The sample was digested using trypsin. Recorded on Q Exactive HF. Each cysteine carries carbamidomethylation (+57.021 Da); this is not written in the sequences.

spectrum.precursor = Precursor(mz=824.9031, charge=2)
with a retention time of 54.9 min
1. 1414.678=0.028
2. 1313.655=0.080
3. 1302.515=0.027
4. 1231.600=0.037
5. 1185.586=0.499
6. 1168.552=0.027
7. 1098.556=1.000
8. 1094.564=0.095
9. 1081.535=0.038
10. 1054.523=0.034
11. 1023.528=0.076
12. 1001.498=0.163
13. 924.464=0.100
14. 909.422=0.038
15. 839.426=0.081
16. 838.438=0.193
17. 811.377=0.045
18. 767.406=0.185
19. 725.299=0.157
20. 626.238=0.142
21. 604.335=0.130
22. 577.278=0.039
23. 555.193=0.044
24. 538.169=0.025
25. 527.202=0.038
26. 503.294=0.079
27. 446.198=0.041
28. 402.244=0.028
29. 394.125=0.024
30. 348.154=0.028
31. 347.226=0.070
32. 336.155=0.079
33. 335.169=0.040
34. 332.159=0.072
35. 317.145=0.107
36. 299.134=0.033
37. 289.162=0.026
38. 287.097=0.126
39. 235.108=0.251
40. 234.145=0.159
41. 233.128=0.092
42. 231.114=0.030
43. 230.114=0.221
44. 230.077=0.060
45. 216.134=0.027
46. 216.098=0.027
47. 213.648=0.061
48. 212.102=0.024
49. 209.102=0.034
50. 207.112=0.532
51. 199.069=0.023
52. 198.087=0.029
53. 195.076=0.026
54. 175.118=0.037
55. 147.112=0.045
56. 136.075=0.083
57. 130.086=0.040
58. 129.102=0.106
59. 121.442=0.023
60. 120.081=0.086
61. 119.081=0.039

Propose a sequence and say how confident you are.
1. SFTQSPYAYTTLNR (prob. 99%)

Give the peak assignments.
y1+ 175.12
y2+ 289.16
y3+ 402.24
y4+ 503.29
y5+ 604.34
y6+ 767.41
y7+ 838.44
y8+ 1001.50
y9+ 1098.56
y10+ 1185.59
y11+ 1313.66
y12+ 1414.68
b2+ 235.11
b3+ 336.16
y9-NH3+ 1081.54
y10-NH3+ 1168.55
b4-H2O+ 446.20
a2+ 207.11
internal-QS-H2O 198.09
internal-TQ-H2O 212.10
internal-QS 216.10
internal-TQ 230.11
internal-TQS-H2O 299.13
internal-TQS 317.15
internal-PYA 332.16
internal-SPY 348.15
immonium F 120.08
immonium Y 136.08
Further peaks fit a co-eluting peptide: DNGMHAVIAYDDLSK (2+), giving y1+ 147.11, b2+ 230.08, y2+ 234.15, b3+ 287.10, y3+ 347.23, b5+ 555.19, y5+ 577.28, b6+ 626.24, b7+ 725.30, y7+ 811.38, b9+ 909.42, y8+ 924.46, y9+ 1023.53, y10+ 1094.56